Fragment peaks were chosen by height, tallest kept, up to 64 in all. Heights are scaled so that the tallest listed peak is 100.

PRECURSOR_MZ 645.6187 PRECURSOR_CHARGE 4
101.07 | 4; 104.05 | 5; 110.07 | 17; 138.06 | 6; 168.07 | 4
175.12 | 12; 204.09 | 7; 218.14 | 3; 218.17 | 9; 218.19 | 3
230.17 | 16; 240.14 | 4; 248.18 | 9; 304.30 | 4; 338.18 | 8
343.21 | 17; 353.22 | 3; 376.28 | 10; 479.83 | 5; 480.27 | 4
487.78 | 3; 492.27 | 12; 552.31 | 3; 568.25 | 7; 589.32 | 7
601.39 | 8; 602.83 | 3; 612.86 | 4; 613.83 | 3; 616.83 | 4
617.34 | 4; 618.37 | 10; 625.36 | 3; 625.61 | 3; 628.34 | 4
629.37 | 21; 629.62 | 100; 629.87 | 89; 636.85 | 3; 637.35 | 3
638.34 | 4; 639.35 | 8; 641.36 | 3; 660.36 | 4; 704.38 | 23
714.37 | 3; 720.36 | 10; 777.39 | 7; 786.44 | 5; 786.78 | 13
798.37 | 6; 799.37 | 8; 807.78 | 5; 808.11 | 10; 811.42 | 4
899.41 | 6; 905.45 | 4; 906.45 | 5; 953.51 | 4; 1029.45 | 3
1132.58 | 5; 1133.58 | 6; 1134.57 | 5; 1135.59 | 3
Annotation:
376.28,y1 +K[+229.1629]
601.39,y3 +PQ
479.83,y4^2+ +K[+229.1629]
487.78,b4^2+
552.31,b5^2+ +E
616.83,b6^2+ +E
811.42,b9^2+ +LM[+15.9949]E
660.36,b10^3+ +K[+229.1629]
629.62,precursor-64^4+
641.36,precursor-17^4+
101.07,Imm-Q
104.05,Imm-M
230.17,whole tag
629.87,precursor-64^4+ iso1
Candidate: [+229.1629]-EK[+229.1629]EEEELM[+15.9949]EK[+229.1629]PQK[+229.1629] (0.90)
Share of listed intensity explained: 43% | Measured neutral mass: 2578.446 Da | Order not fixed by the main ion series: E1-E4, L7-E9, P11-Q12
Another precursor seems to contribute: [+229.1629]-FDPMGQQTC[+57.0215]SAHPAR [z=3] - y1 175.12, y3 343.21, y4 480.27, b2 492.27, b3 589.32, y6 638.34, b4 720.36, b5 777.39, y7 798.37, b6 905.45

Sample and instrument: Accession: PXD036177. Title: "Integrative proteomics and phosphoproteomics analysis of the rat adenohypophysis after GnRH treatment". Organism of origin: Rattus norvegicus. Recorded for this sample: material: adenohypophysis; multiplexed conditions: negative control and GnRH (gonadorelin) treated. Enzyme used for proteolysis: trypsin. Instrument and fragmentation method: Q Exactive HF, HCD.